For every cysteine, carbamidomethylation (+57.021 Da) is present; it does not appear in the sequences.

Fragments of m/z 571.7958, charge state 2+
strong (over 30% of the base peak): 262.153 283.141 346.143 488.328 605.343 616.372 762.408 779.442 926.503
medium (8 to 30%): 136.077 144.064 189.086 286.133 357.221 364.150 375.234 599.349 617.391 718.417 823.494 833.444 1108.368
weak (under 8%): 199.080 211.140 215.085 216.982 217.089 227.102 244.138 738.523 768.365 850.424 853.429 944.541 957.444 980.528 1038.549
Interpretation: DTFYQILSR
Conf.: 99%
Modified residues: none; Chemical formula: C52H79N13O16; Calculated mass: 1141.5768 Da; Matched intensity: 64%; From protein: Uncharacterized protein LOC101496891 (LOC101496891, A0A1S2YLC4); Protein's organism: Cicer arietinum; Neutral mass: 1141.577 Da; Residues whose order the peaks leave open: D1-T2, S8-R9
Assigned peaks: 779.442 (y6), 616.372 (y5), 926.503 (y7), 262.153 (y2), 346.143 (b3-H2O), 488.328 (y4), 762.408 (y6-NH3), 136.077 (immonium Y), 375.234 (y3), 189.086 (a2), 357.221 (y3-H2O), 364.150 (b3), 599.349 (y5-NH3), 244.138 (y2-H2O), 768.365 (b6)

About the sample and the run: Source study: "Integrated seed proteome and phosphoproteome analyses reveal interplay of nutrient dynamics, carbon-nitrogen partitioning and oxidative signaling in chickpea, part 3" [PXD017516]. The sample material stems from Cicer arietinum. The peptides come from proteins digested with trypsin. Recorded on TripleTOF 6600.